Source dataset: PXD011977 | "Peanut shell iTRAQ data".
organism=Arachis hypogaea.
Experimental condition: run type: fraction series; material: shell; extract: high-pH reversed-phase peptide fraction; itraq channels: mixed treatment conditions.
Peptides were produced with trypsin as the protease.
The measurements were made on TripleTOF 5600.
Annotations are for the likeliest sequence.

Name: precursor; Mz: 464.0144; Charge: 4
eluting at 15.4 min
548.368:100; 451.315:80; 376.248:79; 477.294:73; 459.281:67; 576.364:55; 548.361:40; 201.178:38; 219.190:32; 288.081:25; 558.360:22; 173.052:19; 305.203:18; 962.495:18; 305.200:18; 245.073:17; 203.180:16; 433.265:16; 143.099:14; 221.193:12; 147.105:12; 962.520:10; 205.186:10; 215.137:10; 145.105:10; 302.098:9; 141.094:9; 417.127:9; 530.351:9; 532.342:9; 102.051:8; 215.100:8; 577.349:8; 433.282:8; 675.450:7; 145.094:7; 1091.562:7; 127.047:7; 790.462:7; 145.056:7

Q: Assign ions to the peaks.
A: int(VD) at 215.100, int(LT) at 215.137, int(DGD) at 288.081, int(GDE) at 302.098, b1 at 376.248, int(DGDE) at 417.127, y1 at 451.315, b2-H2O at 459.281, b2 at 477.294, y2 at 548.368, b3-H2O at 558.360, b3 at 576.364, b5 at 790.462, b7 at 962.520, b8 at 1091.562

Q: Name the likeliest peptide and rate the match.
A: [iTRAQ8plex]-ATVVDGDELTPK[iTRAQ8plex] (prob. 0.99)

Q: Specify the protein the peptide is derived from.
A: Ara h 8 allergen isoform (Ahy_Scaffold6g108211, B0YIU5), residues 22 to 33; it is shared, with other genes numbering 1.

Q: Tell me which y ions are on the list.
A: y1 and y2.